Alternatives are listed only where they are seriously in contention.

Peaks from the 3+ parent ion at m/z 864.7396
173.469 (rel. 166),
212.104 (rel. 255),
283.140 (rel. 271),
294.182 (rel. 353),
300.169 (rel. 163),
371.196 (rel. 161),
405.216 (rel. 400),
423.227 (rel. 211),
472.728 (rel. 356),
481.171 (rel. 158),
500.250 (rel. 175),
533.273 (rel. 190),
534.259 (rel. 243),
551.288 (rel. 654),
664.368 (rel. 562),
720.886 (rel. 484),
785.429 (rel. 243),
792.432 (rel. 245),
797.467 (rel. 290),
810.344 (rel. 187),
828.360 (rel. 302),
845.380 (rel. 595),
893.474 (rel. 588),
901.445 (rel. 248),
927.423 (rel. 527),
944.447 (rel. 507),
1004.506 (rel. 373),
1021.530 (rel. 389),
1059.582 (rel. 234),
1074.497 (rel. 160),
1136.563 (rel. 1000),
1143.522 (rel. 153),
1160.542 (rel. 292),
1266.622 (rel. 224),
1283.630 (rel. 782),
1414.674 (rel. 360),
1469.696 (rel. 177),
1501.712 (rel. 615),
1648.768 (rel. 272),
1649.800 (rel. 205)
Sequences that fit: {"R(+0.98)AAAEGSSNVFSMFDQTQIQEFK": 0.90}
PTMs: citrullination on R1; Mass error: +0.3 ppm; Share of listed intensity explained: 82%; Bond coverage: 15 of 22; Observed mass: 2591.197 Da; Residues whose order the peaks leave open: R1-A3, A4-E5, G6-N9, F22-K23
Peak identities:
173.469 (rel. 166) [unknown],
212.104 (rel. 255) [b2-NH3+],
283.140 (rel. 271) [b3-NH3+],
294.182 (rel. 353) [y2+],
300.169 (rel. 163) [b3+],
371.196 (rel. 161) [int. IQE],
405.216 (rel. 400) [y3-H2O+],
423.227 (rel. 211) [y3+],
472.728 (rel. 356) [b10++],
481.171 (rel. 158) [unknown],
500.250 (rel. 175) [b5+],
533.273 (rel. 190) [y4-H2O+],
534.259 (rel. 243) [y4-NH3+],
551.288 (rel. 654) [y4+],
664.368 (rel. 562) [y5+],
720.886 (rel. 484) [unknown],
785.429 (rel. 243) [unknown],
792.432 (rel. 245) [y6+],
797.467 (rel. 290) [unknown],
810.344 (rel. 187) [unknown],
828.360 (rel. 302) [b9-NH3+],
845.380 (rel. 595) [b9+],
893.474 (rel. 588) [y7+],
901.445 (rel. 248) [unknown],
927.423 (rel. 527) [b10-NH3+],
944.447 (rel. 507) [b10+],
1004.506 (rel. 373) [y8-NH3+],
1021.530 (rel. 389) [y8+],
1059.582 (rel. 234) [unknown],
1074.497 (rel. 160) [b11-NH3+],
1136.563 (rel. 1000) [y9+],
1143.522 (rel. 153) [unknown],
1160.542 (rel. 292) [b12-H2O+],
1266.622 (rel. 224) [y10-NH3+],
1283.630 (rel. 782) [y10+],
1414.674 (rel. 360) [y11+],
1469.696 (rel. 177) [unknown],
1501.712 (rel. 615) [y12+],
1648.768 (rel. 272) [y13+],
1649.800 (rel. 205) [unknown]

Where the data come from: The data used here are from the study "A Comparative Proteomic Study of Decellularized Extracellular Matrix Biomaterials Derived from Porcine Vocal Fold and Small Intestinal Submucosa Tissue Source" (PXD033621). In terms of species, the sample is from Sus scrofa. Recorded for this sample: material: vocal fold; treatment: decellularized. The digesting enzyme was trypsin. Tandem mass spectra were obtained on Orbitrap Fusion.